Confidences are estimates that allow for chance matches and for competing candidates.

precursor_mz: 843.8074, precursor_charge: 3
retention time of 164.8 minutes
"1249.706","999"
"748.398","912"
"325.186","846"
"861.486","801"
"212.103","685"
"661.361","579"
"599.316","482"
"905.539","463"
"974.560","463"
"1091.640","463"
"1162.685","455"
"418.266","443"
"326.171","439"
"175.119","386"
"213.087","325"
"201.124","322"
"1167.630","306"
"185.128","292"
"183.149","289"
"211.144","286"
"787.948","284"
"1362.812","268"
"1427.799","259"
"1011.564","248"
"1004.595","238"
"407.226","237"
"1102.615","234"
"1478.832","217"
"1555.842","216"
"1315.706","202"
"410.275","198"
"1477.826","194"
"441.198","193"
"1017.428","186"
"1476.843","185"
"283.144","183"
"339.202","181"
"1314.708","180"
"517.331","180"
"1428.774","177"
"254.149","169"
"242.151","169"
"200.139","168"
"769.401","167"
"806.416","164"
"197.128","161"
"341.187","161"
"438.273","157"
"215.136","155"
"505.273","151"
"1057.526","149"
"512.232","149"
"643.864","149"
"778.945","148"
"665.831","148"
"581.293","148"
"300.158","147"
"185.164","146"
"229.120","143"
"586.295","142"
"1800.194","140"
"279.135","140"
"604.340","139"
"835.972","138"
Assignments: {"y1": 175.119, "y5": 505.273, "y6": 604.340, "y7": 661.361, "y8": 748.398, "y9": 861.486, "y10": 974.560, "y11": 1102.615, "y14": 1477.826, "b2": 185.128, "b11": 1167.630, "b12": 1314.708, "b13": 1427.799, "b14": 1555.842, "b12 isotope": 1315.706, "y14 isotope": 1478.832}
Candidates:
  ALLTAERPSLN[Deamidated]FLQLLSGVASATR: high
Mods: deamidation on N11 | Molecular formula: C112H189N31O35 | Error: +1.6 ppm | Explained intensity: 30% | Backbone bonds with an ion: 12 of 23 | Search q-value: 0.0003 | Protein match: Probable nicotinate-nucleotide pyrophosphorylase [carboxylating] (nadC, Q1LJD0) | Species: Cupriavidus metallidurans | Neutral mass: 2528.400 Da | Order not shown by the fragments: A1-L2, L3-L10, A20-T23

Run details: Sample from Cupriavidus metallidurans CH34. The sample: medium: Tris-buffered mineral salt medium with sodium gluconate. enzyme=trypsin. Acquisition details: instrument Orbitrap Exploris 480, fragmentation HCD.